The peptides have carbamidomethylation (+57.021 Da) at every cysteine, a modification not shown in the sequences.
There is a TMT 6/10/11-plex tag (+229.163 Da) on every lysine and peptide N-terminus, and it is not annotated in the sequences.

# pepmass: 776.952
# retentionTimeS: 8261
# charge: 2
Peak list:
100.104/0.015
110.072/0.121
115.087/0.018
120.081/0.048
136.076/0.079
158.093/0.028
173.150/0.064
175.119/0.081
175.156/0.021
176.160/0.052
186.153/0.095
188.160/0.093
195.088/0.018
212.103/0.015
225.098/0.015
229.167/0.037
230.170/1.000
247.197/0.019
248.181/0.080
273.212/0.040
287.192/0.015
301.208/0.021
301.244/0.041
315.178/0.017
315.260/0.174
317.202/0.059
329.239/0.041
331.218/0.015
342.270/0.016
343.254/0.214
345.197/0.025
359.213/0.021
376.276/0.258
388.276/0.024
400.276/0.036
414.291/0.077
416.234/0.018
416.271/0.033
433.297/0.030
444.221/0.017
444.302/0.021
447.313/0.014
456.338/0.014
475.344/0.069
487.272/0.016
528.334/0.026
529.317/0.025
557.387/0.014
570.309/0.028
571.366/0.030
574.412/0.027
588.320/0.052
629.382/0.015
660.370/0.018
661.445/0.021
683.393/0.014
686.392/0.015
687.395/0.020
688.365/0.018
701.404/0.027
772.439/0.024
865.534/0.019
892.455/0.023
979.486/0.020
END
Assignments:
120.081 immonium F
230.170 intact tag
315.260 a1
343.254 b1
376.276 y1
414.291 b2
475.344 y2
528.334 b3
557.387 y3-NH3
570.309 y8²⁺
574.412 y3
660.370 a4
661.445 y4
688.365 b4
865.534 y6
892.455 b6
979.486 b7
Candidates:
* IANCGFSVVK: confident
Molecular formula: C64[13C]8H119N15[15N]2O18S
Calculated mass: 1551.8849 Da
Explained intensity: 56%
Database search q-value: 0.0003
Precursor neutral mass: 1551.889 Da
Order not shown by the fragments: G5-F6
Apparently also in the isolation window: EGATLAYSHGFNIVEEGM(+15.99)R/3 at m/z 776.05, with y1 175.119, b2 416.234, b3 487.272, b4 588.320, b5 701.404, b6 772.439

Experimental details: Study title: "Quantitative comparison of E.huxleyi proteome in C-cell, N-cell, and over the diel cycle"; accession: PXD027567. Source organism: Emiliania huxleyi. enzyme=trypsin. The instrument in this experiment was Q Exactive HF; ions were fragmented by HCD.